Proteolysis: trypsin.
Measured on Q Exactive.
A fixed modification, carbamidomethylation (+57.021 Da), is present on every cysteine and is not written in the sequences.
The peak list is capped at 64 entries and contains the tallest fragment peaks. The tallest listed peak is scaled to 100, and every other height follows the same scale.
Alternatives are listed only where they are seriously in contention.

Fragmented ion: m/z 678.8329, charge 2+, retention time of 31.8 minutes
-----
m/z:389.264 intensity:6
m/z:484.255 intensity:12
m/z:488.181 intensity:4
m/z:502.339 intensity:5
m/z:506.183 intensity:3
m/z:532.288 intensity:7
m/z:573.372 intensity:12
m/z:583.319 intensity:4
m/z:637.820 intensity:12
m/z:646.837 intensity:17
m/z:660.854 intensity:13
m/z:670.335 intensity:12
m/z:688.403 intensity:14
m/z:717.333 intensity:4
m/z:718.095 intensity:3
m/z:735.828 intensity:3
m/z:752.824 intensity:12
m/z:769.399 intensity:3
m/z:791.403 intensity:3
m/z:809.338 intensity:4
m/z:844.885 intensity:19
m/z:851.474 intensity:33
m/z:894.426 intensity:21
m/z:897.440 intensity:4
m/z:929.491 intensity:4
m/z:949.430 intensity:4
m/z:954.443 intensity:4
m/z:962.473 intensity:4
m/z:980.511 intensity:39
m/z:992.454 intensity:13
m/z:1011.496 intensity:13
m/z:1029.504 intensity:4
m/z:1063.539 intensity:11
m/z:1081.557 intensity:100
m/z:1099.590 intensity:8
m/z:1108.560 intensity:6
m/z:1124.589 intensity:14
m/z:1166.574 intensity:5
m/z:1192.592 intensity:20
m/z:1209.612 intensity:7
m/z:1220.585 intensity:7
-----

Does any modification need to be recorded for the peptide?
Yes. Modification(s): oxidation on M1.

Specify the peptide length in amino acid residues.
The peptide is 11 residues long.

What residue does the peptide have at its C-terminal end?
It is arginine (R).

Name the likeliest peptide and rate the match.
M[+15.9949]QTEYDALITR
Reliability: confident, 99%
Not ruled out: -

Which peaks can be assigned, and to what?
b4-H2O 488.181
y4 502.339
b4 506.183
y5 573.372
y6 688.403
y7 851.474
y8 980.511
y9-H2O 1063.539
y9 1081.557
y10-NH3 1192.592
y10 1209.612

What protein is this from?
Valine--tRNA ligase, chloroplastic/mitochondrial 2 (EMB2247, F4KE63), residues 916 to 926; number of other genes with the same peptide: 3.

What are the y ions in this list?
y4, y5, y6, y7, y8, y9 and y10.

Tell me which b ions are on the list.
b4.